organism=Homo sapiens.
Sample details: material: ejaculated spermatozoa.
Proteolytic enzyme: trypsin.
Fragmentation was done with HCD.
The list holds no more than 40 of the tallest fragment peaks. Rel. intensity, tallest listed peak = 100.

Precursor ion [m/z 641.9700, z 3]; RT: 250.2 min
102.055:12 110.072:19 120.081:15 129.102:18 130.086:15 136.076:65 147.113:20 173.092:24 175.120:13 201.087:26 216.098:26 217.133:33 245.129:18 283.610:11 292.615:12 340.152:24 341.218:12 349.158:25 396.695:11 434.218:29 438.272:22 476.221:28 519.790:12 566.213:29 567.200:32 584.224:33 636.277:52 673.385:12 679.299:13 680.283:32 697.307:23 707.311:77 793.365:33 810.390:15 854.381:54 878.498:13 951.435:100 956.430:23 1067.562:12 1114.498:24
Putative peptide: QC(+57.02)TGHIIYPFASDC(+57.02)VR
Estimated probability: 90%
Molecular formula: C83H126N24O25S2; Calculated monoisotopic mass: 1922.8767 Da; Mass error: +5.9 ppm; Bond coverage: 9 of 15; Protein's organism: Homo sapiens; Measured neutral mass: 1922.888 Da; Order taken from the database: Q1-H5, S12-D13, C14-V15
Labelled peaks:
- H immonium, 110.072
- F immonium, 120.081
- Y immonium, 136.076
- y1, 175.120
- internal-PF-CO, 217.133
- internal-PF, 245.129
- b5-H2O²⁺, 283.610
- b5²⁺, 292.615
- b6-H2O²⁺, 340.152
- b6²⁺, 349.158
- b7-H2O²⁺, 396.695
- y3, 434.218
- y8²⁺, 476.221
- b5-H2O, 566.213
- b5-NH3, 567.200
- b5, 584.224
- y5, 636.277
- b6-H2O, 679.299
- b6-NH3, 680.283
- b6, 697.307
- y6, 707.311
- b7-NH3, 793.365
- b7, 810.390
- y7, 854.381
- y8, 951.435
- b8-NH3, 956.430
- y9, 1114.498